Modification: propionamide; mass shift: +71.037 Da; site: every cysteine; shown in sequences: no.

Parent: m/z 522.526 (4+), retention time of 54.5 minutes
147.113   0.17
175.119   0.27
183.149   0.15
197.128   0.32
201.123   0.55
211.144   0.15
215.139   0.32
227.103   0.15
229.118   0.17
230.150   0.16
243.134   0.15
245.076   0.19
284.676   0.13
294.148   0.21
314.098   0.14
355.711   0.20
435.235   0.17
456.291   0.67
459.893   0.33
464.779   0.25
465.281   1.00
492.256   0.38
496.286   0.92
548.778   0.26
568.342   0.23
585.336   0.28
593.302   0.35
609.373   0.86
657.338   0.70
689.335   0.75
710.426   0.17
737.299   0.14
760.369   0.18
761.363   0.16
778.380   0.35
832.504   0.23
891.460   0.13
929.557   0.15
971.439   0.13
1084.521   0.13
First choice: RLPELTPAERDDLSSIM(ox)K
Confidence: 0.90
Modified residues: oxidation on M17 | Chemical formula: C88H151N25O31S | Share of listed intensity explained: 37% | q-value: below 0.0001 | Observed mass: 2086.075 Da | Stretches of unproven order: R1-E4, P7-I16
Matched peaks: 147.11 [y1]; 294.15 [y2]; 689.34 [y12++]; 459.89 [y12+++]; 496.29 [b4]; 609.37 [b5]; 355.71 [b6++]; 230.15 [y2-CH4SO]; 657.34 [y12-CH4SO++]; 175.12 [b3-H2O++]

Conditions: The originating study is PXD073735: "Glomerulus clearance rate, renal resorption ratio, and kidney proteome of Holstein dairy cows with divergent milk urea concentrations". The sample originates from Bos taurus. Sample conditions: strain: German Holstein; material: kidney cortex and medulla; medium: total mixed ration, 15% crude protein. The sample was digested using trypsin. Data were collected on Q Exactive HF.